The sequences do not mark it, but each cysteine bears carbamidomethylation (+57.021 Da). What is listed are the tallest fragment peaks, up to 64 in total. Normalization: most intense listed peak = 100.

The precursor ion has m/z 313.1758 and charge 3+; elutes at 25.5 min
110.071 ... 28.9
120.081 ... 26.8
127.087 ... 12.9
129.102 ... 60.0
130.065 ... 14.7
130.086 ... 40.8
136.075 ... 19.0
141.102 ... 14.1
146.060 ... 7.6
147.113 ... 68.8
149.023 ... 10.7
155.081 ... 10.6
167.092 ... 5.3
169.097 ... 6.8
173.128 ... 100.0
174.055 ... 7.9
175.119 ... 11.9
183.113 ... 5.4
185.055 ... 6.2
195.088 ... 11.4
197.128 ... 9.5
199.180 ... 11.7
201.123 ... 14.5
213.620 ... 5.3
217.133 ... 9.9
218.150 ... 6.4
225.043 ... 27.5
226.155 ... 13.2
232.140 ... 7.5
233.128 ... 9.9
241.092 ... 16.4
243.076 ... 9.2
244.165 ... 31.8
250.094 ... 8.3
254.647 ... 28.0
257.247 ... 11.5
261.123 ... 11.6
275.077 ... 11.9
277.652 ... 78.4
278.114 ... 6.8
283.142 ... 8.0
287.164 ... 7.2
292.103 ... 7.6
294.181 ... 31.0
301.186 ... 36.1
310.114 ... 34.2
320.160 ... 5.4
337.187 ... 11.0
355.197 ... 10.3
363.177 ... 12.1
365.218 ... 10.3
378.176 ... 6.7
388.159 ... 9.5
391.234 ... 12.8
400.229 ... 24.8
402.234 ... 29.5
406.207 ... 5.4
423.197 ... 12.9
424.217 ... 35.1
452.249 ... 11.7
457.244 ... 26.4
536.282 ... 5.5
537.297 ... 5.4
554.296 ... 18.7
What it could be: {"DGHLLTGPK": "99%"}
Mods: none
Calculated mass: 936.5029 Da
Precursor mass error: +2.9 ppm
Intensity explained: 31%
Bond coverage: 6 of 8
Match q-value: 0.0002
Precursor neutral mass: 936.506 Da
Fragment ions: {"y1": 147.113, "y1-H2O": 129.102, "y1-NH3": 130.086, "y3": 301.186, "b3": 310.114, "y2": 244.165, "y4": 402.234, "immonium H": 110.071, "y2-H2O": 226.155, "b4": 423.197, "b3-H2O": 292.103, "b5": 536.282}

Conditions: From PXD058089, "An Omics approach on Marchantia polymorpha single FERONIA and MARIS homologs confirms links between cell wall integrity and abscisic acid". The material is from Marchantia polymorpha. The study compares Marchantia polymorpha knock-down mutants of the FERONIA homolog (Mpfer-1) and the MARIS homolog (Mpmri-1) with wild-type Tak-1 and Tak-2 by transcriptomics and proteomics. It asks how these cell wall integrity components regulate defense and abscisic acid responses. Sample conditions: run type: fraction series; material: thallus with rhizoids; pooled conditions: Tak-1, Tak-2, Mpfer-1, Mpmri-1; extract: strong cation exchange fractionation; fraction: SCX fraction 8. Protein digestion was performed with trypsin. Fragment spectra were generated by HCD and measured on Q Exactive Plus.